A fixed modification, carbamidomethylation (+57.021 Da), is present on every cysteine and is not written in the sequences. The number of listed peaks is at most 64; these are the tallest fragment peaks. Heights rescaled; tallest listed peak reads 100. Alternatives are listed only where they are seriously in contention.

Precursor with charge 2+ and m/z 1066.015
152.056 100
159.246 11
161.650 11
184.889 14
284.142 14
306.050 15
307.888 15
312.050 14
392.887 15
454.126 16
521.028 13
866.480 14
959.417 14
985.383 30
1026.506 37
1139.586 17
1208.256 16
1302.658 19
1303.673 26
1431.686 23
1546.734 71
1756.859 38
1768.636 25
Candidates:
#1 ITCPLDEYLCSISYLQR - very likely, 90%
Bond coverage: 7 of 16
Protein: Mediator of RNA polymerase II transcription subunit 14 (rgr-1, Q03570)
Location: 1112-1128
Species: Caenorhabditis elegans
Neutral mass: 2130.015 Da
Stretches of unproven order: I1-C3, P4-L5, S11-R17
Annotation: 1546.734: y12+, 1756.859: y14+, 1026.506: y8+, 1431.686: y11+, 1302.658: y10+, 1139.586: y9+, 866.480: y7+

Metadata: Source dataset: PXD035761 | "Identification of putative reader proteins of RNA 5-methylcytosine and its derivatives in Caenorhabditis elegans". Origin (species): Caenorhabditis elegans. Experimental condition: material: whole worm lysate, RNA bait pulldown; time: gravid adult; medium: NGM plates with E. coli HB101. Peptides were produced with trypsin as the protease. Mass spectrometer used: Q Exactive. Peaks come from MaxQuant's processed lists, in which most multiply charged fragments are given as 1+.